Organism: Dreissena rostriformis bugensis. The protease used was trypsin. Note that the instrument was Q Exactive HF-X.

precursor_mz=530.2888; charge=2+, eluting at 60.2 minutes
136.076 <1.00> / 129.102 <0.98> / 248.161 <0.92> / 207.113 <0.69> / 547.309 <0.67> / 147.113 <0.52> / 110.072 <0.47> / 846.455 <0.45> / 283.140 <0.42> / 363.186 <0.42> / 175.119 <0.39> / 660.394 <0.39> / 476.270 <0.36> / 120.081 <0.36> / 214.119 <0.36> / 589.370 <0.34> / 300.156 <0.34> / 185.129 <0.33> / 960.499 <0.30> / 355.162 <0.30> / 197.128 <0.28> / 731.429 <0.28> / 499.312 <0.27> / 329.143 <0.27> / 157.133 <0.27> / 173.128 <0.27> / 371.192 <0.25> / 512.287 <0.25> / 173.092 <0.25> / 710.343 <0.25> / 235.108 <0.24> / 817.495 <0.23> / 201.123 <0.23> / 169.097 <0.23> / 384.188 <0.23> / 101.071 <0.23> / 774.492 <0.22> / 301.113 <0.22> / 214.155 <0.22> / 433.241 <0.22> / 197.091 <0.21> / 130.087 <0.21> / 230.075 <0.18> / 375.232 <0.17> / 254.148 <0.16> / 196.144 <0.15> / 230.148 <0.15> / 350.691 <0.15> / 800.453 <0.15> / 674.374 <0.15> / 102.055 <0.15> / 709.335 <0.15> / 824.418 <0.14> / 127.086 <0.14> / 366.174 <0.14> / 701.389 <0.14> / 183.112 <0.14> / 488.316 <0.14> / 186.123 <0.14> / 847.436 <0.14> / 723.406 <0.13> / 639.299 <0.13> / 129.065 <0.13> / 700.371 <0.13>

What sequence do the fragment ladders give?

The uncharged mass of the precursor at m/z 530.2888 (2+) is 1058.563 Da.

The y ions, taken from the C-terminus, build up from water plus a proton (19.018):
y1 147.113: +128.095 = K
y2 248.161: +101.048 = T
y3 363.186: +115.025 = D
y4 476.270: +113.084 = L/I
y5 547.309: +71.039 = A
y6 660.394: +113.085 = L/I
y7 731.429: +71.035 = A
y8 846.455: +115.026 = D
y9 960.499: +114.044 = N
Beyond the last y ion, up to the whole peptide (MH+): 99.07 = V

b ions in order from the N-terminus, measured from a proton (1.007):
b2 214.119: +213.112 = a gap (could be G + R, or N + V, in either order)
b3 329.143: +115.024 = D

The assignment is VNDALAIDTK, and calculation gives its mass as 1058.561 Da. These steps cannot tell L from I.

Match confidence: very high
Peaks accounted for: 129.102 = y1-H2O; 130.087 = y1-NH3; 147.113 = y1; 186.123 = a2; 197.091 = b2-NH3; 214.119 = b2; 230.148 = y2-H2O; 248.161 = y2; 300.156 = internal DAL; 301.113 = internal NDA; 329.143 = b3; 363.186 = y3; 371.192 = internal DALA; 476.270 = y4; 547.309 = y5; 660.394 = y6; 731.429 = y7; 846.455 = y8; 960.499 = y9